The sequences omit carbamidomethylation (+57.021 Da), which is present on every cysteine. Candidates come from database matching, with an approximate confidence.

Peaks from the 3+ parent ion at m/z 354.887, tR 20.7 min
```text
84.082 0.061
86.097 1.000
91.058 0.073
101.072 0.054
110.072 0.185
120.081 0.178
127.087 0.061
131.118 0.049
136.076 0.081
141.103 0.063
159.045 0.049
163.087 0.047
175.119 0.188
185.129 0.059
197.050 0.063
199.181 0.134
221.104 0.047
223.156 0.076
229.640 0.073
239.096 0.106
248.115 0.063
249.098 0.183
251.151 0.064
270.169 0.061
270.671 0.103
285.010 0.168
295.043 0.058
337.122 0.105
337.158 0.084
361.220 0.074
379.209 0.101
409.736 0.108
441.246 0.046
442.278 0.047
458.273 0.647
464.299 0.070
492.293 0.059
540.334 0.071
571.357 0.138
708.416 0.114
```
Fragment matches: imm L/I at 86.097, imm Q at 101.072, imm H at 110.072, y1 at 175.119, a2 at 199.181, internal HI-CO at 223.156, y4 2+ at 229.640, internal HI at 251.151, y3 at 361.220, internal LQH at 379.209, y7-H2O 2+ at 409.736, y4-NH3 at 441.246, y4 at 458.273, a4 at 464.299, b4 at 492.293, y5 at 571.357, y6 at 708.416
Suggested sequence: LLQHIPSVR
Match confidence: 0.99
Mods: none
Formula: C48H83N15O12
Bond coverage: 5 of 8
Protein: L-allo-threonine aldolase (ltaA, A0A0S4KUV9)
Position in protein: 265-273
Order not shown by the fragments: L1-Q3, S7-V8

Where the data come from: The sample was taken from Candidatus Nitrospira inopinata. The proteins were cleaved with trypsin. Mass spectrometer: Q Exactive HF. Fragmentation method: HCD.